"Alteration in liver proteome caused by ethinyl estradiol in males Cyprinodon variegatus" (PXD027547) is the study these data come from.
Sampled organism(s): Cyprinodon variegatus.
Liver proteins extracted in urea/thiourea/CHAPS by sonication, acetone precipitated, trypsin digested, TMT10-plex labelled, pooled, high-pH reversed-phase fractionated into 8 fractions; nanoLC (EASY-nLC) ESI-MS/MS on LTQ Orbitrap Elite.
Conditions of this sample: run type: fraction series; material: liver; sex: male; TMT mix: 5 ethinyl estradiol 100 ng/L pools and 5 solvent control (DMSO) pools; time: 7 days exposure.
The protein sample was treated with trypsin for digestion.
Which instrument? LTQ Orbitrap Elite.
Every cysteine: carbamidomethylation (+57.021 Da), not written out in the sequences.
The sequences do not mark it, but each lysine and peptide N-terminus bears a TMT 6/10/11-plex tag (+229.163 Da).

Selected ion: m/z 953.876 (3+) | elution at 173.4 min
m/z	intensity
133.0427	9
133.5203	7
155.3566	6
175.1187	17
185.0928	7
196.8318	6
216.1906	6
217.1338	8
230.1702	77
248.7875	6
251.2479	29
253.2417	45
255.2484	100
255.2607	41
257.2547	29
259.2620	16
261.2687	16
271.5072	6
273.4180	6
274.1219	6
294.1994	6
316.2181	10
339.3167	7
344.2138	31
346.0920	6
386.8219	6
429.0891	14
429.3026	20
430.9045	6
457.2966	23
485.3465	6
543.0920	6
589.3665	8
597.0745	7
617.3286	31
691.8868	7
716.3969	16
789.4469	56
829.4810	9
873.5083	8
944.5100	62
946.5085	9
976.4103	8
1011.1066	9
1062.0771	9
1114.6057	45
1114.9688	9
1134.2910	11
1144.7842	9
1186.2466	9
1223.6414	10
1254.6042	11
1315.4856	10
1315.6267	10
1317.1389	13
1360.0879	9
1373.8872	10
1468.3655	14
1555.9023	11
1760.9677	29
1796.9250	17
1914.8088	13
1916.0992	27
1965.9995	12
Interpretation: NICVIDPFTVKPLDAETILSR (almost certain)
PTMs: only the fixed ones; Elemental formula: C123[13C]8H217N29[15N]2O37S; Calculated mass: 2858.5981 Da; Intensity explained: 41%; Backbone bonds with an ion: 10 of 20; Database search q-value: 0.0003; Neutral mass: 2858.606 Da; Order taken from the database: P7-K11, P12-D14, A15-E16, T17-S20
Fragment ions: 133.0427 is imm(C(cam)) | 175.1187 is y1 | 230.1702 is whole tag | 316.2181 is a1 | 344.2138 is b1 | 429.3026 is a2 | 457.2966 is b2 | 589.3665 is y5 | 617.3286 is b3 | 716.3969 is b4 | 789.4469 is y7 | 829.4810 is b5 | 873.5083 is b11++ | 944.5100 is b6 | 1114.6057 is y10 | 1916.0992 is y15